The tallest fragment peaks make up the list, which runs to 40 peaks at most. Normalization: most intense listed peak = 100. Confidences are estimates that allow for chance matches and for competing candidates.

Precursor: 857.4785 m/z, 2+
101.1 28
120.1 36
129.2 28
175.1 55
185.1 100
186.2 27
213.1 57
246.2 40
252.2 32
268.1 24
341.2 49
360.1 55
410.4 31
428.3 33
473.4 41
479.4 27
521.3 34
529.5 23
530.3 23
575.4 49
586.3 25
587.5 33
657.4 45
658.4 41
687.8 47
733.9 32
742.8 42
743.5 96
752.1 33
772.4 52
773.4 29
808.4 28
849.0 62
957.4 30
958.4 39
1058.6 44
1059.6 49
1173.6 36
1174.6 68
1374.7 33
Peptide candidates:
1) VIQSLDTK(cam)DALINAR (90%)
PTMs: carbamidomethylation on K8 | Elemental formula: C73H128N22O25 | Share of listed intensity explained: 50% | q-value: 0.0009 | Source protein: Putative major capsid protein (SPN3US_0075, G5DEG8) | Precursor neutral mass: 1712.942 Da | Order not fixed by the main ion series: V1-I2
Fragment annotation: {"175.1": "y1", "246.2": "y2", "360.1": "y3", "473.4": "y4", "586.3": "y5", "657.4": "y6", "772.4": "y7", "957.4": "y8", "479.4": "y8++", "1058.6": "y9", "1173.6": "y10", "587.5": "y10++", "687.8": "y12++", "213.1": "b2", "341.2": "b3", "428.3": "b4", "185.1": "a2", "529.5": "b9++ or y9++", "773.4": "y7 isotope"}

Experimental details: The material is from Salmonella phage SPN3US. Digested with trypsin. Mass spectrometer used: Orbitrap Fusion Lumos. Fragment m/z values are accurate only to about 0.5.